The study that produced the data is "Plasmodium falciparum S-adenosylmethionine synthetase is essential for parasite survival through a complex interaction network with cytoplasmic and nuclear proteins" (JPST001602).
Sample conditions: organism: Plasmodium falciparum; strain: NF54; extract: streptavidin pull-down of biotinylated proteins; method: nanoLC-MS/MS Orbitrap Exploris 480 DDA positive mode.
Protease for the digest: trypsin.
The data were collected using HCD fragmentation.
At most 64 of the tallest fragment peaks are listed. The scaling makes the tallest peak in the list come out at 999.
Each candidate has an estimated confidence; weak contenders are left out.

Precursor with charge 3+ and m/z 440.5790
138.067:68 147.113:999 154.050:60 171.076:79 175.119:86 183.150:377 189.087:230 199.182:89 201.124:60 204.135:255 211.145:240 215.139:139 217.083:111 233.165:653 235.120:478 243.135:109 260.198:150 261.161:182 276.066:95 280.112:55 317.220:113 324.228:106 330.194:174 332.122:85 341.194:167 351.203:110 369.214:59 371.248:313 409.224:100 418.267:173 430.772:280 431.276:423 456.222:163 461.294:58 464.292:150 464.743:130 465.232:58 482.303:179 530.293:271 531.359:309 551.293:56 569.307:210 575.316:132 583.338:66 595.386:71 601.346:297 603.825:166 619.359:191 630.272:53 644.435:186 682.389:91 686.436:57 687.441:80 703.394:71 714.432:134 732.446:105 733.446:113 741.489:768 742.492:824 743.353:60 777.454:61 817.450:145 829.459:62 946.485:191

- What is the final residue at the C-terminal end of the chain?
  Lysine, symbol K.

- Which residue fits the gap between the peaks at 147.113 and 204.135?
  With a residue mass of 57.021, glycine (G) matches the gap of 57.022.

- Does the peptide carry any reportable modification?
  None to report.

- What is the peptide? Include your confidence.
  IFLENKEEIGK, very strong, 99%

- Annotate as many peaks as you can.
  y1 (147.113) | y2 (204.135) | y3 (317.220) | y6 (703.394) | y7 (817.450) | y7^2 (409.224) | y8 (946.485) | y9^2 (530.293) | y10^2 (603.825) | b2 (261.161) | y8-18^2 (464.743) | y8-17^2 (465.232) | a2 (233.165)
Likely also present: HPIISALK, charge 2, m/z 439.78; its peaks: b2 (235.120) | y2 (260.198) | y4 (418.267) | b6 (619.359) | y6 (644.435) | b7 (732.446) | y7 (741.489)